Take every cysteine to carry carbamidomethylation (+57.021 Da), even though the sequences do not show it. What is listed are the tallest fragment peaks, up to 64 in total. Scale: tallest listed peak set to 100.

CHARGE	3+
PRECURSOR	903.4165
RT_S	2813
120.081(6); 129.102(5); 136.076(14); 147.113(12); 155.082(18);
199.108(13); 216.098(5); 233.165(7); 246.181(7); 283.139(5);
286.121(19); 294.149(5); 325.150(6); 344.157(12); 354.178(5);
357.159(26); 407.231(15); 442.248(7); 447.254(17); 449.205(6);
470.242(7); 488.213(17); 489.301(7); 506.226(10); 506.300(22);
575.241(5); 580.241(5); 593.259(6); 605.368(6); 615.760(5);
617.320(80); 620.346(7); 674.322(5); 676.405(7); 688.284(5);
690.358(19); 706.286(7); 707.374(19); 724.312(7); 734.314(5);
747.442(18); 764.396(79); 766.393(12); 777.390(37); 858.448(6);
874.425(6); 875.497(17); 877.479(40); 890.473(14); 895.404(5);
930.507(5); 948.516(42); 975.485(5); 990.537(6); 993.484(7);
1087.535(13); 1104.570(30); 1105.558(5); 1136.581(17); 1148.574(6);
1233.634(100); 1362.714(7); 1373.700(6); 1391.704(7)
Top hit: GSPTYSMSYSQQGTPGMALGSMGSVVK
Confidence: secure, 99%
Theoretical neutral mass: 2707.2292 Da; Precursor error: -0.6 ppm; Share of listed intensity explained: 66%; Neutral mass: 2707.228 Da; Residues whose order the peaks leave open: G1-Y5, M7-Q12, G13-T14, G16-M17, G23-V25
Explained peaks:
y(1)-H2O 129.102
imm Y 136.076
y(1) 147.113
int PG 155.082
int PT 199.108
int SQ 216.098
y(2) 246.181
int PGM 286.121
b(4)-H2O 325.150
int SQQ 344.157
int PGMA 357.159
int SPTY 449.205
int PGMAL 470.242
b(5)-H2O 488.213
y(5) 489.301
b(5) 506.226
b(6)-H2O 575.241
int PTYSM 580.241
b(6) 593.259
y(13) 2+ 617.320
y(6) 620.346
y(7)-NH3 690.358
b(7)-H2O 706.286
y(7) 707.374
y(8) 764.396
y(9) 877.479
y(10)-H2O 930.507
y(10) 948.516
y(12) 1136.581
y(13) 1233.634
y(15)-H2O 1373.700
y(15) 1391.704

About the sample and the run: Sample origin: Homo sapiens. Peptides were fragmented with HCD.